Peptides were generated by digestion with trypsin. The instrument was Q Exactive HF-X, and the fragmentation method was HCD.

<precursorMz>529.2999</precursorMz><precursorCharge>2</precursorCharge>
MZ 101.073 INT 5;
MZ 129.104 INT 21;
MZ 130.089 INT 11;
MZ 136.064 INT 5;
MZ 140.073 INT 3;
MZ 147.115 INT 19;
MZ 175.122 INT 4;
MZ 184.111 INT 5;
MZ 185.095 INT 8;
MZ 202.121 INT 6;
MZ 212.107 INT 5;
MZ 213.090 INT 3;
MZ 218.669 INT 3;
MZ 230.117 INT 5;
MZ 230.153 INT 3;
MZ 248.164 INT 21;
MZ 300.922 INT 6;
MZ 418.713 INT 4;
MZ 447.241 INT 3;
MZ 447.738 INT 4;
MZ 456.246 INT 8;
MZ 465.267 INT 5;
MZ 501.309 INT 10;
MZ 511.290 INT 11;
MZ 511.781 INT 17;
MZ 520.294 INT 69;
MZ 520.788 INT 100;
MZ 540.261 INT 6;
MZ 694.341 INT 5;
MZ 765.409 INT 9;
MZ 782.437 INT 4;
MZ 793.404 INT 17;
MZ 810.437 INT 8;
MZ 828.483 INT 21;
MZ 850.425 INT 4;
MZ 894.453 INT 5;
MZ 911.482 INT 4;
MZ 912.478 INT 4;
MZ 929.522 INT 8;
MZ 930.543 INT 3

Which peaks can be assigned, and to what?
147.115 [y1 +K], 248.164 [y2 +T], 501.309 [y5 +PGV], 828.483 [y8 +GNR], 929.522 [y9 +T], 465.267 [y9²⁺], 230.117 [b2 +QT], 810.437 [b8], 911.482 [b9 +T], 456.246 [b9²⁺], 129.104 [y1-H2O], 130.089 [y1-NH3], 230.153 [y2-H2O], 212.107 [b2-H2O], 213.090 [b2-NH3], 540.261 [b5-NH3], 694.341 [b7-NH3], 793.404 [b8-NH3], 894.453 [b9-NH3], 447.241 [b9-H2O²⁺], 447.738 [b9-NH3²⁺], 101.073 [a1], 202.121 [a2], 782.437 [a8], 520.294 [parent-H2O²⁺], 520.788 [parent-NH3²⁺], 912.478 [b9 isotope]

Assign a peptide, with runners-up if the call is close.
#1 QTGNRPGVTK, high, 99%

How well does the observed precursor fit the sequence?
Theoretical m/z 529.2911; mass error +16.7 ppm.

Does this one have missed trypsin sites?
No missed cleavages.